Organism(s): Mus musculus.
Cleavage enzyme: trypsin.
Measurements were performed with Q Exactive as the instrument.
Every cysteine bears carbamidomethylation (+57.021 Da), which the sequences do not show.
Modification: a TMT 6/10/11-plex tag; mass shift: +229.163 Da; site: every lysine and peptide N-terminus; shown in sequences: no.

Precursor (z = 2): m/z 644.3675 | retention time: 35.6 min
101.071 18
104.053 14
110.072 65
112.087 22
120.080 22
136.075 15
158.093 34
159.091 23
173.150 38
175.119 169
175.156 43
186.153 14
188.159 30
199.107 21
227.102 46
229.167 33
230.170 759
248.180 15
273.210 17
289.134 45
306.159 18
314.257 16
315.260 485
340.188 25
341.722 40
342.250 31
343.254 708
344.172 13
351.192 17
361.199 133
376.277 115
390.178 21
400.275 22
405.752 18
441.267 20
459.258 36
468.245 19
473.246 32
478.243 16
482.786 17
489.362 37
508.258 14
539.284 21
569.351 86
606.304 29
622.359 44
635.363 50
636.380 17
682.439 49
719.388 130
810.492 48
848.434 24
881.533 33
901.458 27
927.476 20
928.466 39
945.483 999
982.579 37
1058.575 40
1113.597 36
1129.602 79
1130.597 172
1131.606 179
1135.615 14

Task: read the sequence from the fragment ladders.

For precursor m/z 644.3675 and charge 2+: neutral mass 1286.720 Da.

y series, C-terminal residue first, counted from water plus a proton (19.018):
y1 175.119: +156.101 = R
y2 306.159: +131.040 = M
y4 478.243: +172.084 = a gap consistent with A + T
y5 606.304: +128.061 = Q
y6 719.388: +113.084 = L/I
y7 848.434: +129.046 = E
y8 945.483: +97.049 = P
Gap from the last y ion to MH+: 342.24 = L/I with the terminal +229.16

Reading from the N-terminal end, the b series starts at a proton (1.007):
b1 343.254: +342.247 = L/I with the terminal +229.16
b3 569.351: +226.097 = a gap consistent with E + P
b4 682.439: +113.088 = L/I
b5 810.492: +128.053 = Q
b6 881.533: +71.041 = A
b7 982.579: +101.046 = T
MH+ less water exceeds the last b ion by 287.14, corresponding to a gap consistent with M + R, or T + W

Assigned peptide IPEIQATMR, theoretical mass 1286.722 Da. Telling L from I takes more than these masses.

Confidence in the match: 99%
Identified fragments: Imm-Q 101.071; Imm-M 104.053; Imm-R-NH3 112.087; y1-NH3 158.093; y1 175.119; int PE-CO 199.107; int PE 227.102; intact tag 230.170; y2-NH3 289.134; y2 306.159; a1 315.260; int PEI 340.188; b1 343.254; y6-H2O^2 351.192; y3-NH3 390.178; int PEIQ 468.245; y8^2 473.246; y4 478.243; int PEIQA 539.284; b3 569.351; y5 606.304; precursor-H2O^2 635.363; b4 682.439; y6 719.388; b5 810.492; y7 848.434; b6 881.533; y8-H2O 927.476; y8-NH3 928.466; y8 945.483; b7 982.579